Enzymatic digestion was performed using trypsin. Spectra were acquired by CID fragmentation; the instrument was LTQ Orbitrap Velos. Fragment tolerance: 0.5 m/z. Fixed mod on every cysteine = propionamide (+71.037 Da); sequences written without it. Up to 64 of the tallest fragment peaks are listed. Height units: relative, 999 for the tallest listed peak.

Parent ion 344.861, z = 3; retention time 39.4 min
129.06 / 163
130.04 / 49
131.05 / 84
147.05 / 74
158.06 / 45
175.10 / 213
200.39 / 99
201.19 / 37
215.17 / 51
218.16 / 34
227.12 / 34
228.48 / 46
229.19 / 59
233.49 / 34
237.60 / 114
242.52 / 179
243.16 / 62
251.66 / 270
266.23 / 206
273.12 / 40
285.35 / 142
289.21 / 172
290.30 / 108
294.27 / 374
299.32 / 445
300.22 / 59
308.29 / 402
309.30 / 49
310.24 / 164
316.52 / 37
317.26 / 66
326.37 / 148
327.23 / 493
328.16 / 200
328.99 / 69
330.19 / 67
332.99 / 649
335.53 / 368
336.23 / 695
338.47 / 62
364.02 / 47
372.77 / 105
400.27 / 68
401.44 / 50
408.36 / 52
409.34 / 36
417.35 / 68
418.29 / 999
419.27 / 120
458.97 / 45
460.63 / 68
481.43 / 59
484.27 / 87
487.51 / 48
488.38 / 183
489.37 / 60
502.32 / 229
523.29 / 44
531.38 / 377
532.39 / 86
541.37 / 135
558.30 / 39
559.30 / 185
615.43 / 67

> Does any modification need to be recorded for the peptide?
No reportable modification.

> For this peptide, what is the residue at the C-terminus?
Lysine, K.

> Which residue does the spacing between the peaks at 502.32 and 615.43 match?
It works out to 113.11, which fits leucine or isoleucine (L/I) (residue mass 113.08).

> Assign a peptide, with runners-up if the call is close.
AKNSTIEAAK [99%]

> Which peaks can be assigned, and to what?
147.05: y1+; 218.16: y2+; 289.21: y3+; 418.29: y4+; 531.38: y5+; 266.23: y5++; 417.35: y8++; 481.43: y9++; 502.32: b5+; 251.66: b5++; 615.43: b6+; 308.29: b6++; 372.77: b7++; 129.06: y1-H2O+; 484.27: b5-H2O+; 299.32: b6-H2O++; 419.27: y4+ isotope; 532.39: y5+ isotope

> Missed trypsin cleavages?
1, namely after K2.